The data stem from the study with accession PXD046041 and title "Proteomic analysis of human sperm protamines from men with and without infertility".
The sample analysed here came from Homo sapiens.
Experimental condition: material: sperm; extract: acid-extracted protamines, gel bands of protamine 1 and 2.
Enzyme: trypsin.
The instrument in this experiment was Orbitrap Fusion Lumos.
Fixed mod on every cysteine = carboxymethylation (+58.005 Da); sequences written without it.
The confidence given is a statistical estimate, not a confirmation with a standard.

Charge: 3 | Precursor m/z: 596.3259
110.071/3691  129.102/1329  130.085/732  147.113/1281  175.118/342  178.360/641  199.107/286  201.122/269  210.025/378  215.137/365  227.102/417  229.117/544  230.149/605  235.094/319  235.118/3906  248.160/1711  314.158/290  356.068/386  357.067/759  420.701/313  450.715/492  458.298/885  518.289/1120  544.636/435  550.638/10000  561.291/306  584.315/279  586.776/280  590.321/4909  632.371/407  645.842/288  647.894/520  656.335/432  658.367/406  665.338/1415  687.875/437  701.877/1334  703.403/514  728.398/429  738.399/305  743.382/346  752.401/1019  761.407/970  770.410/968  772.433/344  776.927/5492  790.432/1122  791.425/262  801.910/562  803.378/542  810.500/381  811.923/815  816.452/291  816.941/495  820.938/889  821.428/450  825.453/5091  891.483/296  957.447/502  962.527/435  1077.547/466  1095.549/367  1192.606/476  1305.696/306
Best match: HPPCLSQRPLAAPLTK
Estimated probability: 99%
Modifications: only the fixed ones | Precursor mass error: -0.1 ppm | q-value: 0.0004 | Protein: IQ domain-containing protein N (IQCN, Q9H0B3) | Residues: 674-689 | Species: Homo sapiens | Measured neutral mass: 1785.956 Da | Residues whose order the peaks leave open: L5-R8, P9-A12, P13-L14
Peak annotations: 110.07 immonium H | 129.10 y1-H2O | 130.09 y1-NH3 | 147.11 y1 | 201.12 internal-LS | 215.14 internal-LT | 230.15 y2-H2O | 235.12 b2 | 248.16 y2 | 314.16 b3-H2O | 458.30 y4 | 518.29 y14 3+ | 550.64 y15 3+ | 590.32 p-H2O 3+ | 647.89 y12 2+ | 656.34 b12-H2O 2+ | 665.34 b12 2+ | 728.40 y13 2+ | 761.41 b14-H2O 2+ | 770.41 b14 2+ | 776.93 y14 2+ | 810.50 y8 | 811.92 b15-H2O 2+ | 816.45 y15-H2O 2+ | 816.94 y15-NH3 2+ | 820.94 b15 2+ | 825.45 y15 2+